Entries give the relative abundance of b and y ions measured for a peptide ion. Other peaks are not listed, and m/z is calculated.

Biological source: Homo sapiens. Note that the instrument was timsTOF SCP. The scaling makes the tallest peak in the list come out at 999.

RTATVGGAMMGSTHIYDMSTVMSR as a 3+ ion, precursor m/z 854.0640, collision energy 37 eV
670.310 999 y11 2+
680.340 567 y6
720.834 677 y12 2+
736.361 438 b15 2+
811.380 780 y7
817.893 716 b16 2+
845.430 135 b9
875.406 406 b17 2+
959.420 799 y17 2+
1089.470 245 y9
1202.554 367 y10

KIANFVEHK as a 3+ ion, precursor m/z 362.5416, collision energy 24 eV
284.172 77 y2
387.201 512 y6 2+
413.214 495 y3
427.266 897 b4
479.261 675 y8 2+
512.283 999 y4
574.335 265 b5
659.351 811 y5
773.394 563 y6
844.431 580 y7

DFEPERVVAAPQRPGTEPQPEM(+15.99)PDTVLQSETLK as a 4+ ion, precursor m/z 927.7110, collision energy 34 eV
353.193 632 y6 2+
392.145 395 b3
409.735 999 y7 2+
490.287 367 y4
557.780 248 b10 2+
577.319 435 y5
615.832 700 y11 2+
689.350 655 y12 2+
705.378 615 y6
748.386 819 b13 2+
802.398 694 y14 2+
818.462 390 y7
875.947 610 b16 2+
917.530 406 y8
940.469 547 b17 2+
1018.578 56 y9
1053.024 762 b19 2+
1114.553 51 b10
1230.658 429 y11
1239.590 288 b22 2+
1377.693 51 y12
1506.736 237 y13

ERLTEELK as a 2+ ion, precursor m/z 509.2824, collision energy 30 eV
260.197 266 y2
286.151 76 b2
389.239 219 y3
399.235 154 b3
500.283 158 b4
518.282 194 y4
619.330 202 y5
629.325 411 b5
732.414 194 y6
758.368 999 b6
871.452 228 b7

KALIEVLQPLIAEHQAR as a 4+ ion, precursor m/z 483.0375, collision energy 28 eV
356.180 999 y6 2+
426.307 446 b4
555.350 177 b5
640.316 822 y5
654.419 400 b6
711.353 607 y6

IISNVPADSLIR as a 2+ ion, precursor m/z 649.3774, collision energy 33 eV
227.175 292 b2
288.203 214 y2
314.207 277 b3
428.250 587 b4
488.319 512 y4
527.319 427 b5
603.346 283 y5
624.372 114 b6
674.383 235 y6
771.436 999 y7
870.504 376 y8
984.547 169 y9
1071.579 490 y10
1184.663 169 y11

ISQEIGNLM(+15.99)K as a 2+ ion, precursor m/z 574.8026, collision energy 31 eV
407.232 767 y3
458.225 999 b4
521.275 441 y4
571.309 674 b5
578.297 612 y5
691.381 743 y6
820.423 589 y7
948.482 441 y8
1035.514 852 y9

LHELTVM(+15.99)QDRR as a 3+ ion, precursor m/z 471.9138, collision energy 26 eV
251.150 944 b2
331.220 840 y2
380.193 441 b3
461.232 999 y7 2+
517.774 531 y8 2+
574.306 69 y4
582.296 999 y9 2+
594.325 172 b5
840.428 448 b7